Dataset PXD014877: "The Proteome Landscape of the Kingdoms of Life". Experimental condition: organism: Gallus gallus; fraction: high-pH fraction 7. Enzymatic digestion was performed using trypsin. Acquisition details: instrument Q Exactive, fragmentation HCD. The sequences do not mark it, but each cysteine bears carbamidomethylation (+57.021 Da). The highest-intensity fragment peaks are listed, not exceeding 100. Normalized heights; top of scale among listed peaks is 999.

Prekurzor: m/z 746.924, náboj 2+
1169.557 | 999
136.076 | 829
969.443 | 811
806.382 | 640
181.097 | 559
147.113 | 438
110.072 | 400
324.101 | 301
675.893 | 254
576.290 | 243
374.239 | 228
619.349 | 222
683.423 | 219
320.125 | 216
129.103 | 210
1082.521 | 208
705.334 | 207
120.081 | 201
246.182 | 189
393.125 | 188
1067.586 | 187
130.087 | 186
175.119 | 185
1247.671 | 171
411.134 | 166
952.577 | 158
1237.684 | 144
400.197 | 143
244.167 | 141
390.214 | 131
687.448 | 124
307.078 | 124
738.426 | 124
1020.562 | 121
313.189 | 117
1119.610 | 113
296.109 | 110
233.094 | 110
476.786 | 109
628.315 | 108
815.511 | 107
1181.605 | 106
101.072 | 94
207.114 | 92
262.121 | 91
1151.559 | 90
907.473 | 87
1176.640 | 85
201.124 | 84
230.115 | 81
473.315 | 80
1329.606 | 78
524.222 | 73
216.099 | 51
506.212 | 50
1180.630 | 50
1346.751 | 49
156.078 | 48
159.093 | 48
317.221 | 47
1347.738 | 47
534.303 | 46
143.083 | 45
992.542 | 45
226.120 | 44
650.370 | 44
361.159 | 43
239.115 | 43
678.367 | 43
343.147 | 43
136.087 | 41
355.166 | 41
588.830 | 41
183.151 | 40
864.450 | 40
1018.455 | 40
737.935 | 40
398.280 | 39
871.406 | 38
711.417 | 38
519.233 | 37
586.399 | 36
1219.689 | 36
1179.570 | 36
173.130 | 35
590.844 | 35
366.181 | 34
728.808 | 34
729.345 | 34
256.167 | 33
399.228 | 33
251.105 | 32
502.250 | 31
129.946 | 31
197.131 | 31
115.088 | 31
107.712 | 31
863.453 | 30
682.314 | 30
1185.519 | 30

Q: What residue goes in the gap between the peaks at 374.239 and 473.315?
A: The residue matching the gap of 99.076 is valine (V), residue mass 99.068.

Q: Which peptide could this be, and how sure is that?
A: AALGLDHQTLVGAVK [90%]

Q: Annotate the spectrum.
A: imm. Q = 101.072 | imm. H = 110.072 | a2 = 115.088 | y1-H2O = 129.103 | y1-NH3 = 130.087 | b2 = 143.083 | y1 = 147.113 | y2 = 246.182 | b3 = 256.167 | b4 = 313.189 | y3 = 317.221 | LDH internal = 366.181 | y4 = 374.239 | LGLD internal = 399.228 | y5 = 473.315 | y9++ = 476.786 | y10++ = 534.303 | y6 = 586.399 | b12++ = 588.830 | y11++ = 590.844 | y12++ = 619.349 | a7 = 650.370 | y13++ = 675.893 | b7 = 678.367 | y7 = 687.448 | y14++ = 711.417 | precursor-H2O++ = 737.935 | precursor-NH3++ = 738.426 | y8 = 815.511 | b9 = 907.473 | y9 = 952.577 | b10 = 1020.562 | y10 = 1067.586 | b11 = 1119.610 | b12 = 1176.640 | y12-H2O = 1219.689 | y12 = 1237.684 | b13 = 1247.671 | b14 = 1346.751

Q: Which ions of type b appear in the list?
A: b2, b3, b4, b7, b9, b10, b11, b12, b13 and b14.